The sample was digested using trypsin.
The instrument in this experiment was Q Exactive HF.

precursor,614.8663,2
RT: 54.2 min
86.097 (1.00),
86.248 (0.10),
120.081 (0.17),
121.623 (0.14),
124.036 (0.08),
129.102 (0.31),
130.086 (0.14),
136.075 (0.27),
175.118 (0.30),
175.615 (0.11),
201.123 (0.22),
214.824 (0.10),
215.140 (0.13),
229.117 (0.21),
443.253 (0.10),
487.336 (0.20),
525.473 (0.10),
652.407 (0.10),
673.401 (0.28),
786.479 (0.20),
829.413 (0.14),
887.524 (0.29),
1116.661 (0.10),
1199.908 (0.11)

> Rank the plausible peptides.
  IDITIADALKR (0.99)

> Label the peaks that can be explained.
y1 = 175.12, y4 = 487.34, y6 = 673.40, y7 = 786.48, y8 = 887.52, b2 = 229.12, b4 = 443.25, a2 = 201.12, internal IT = 215.14, imm L/I = 86.10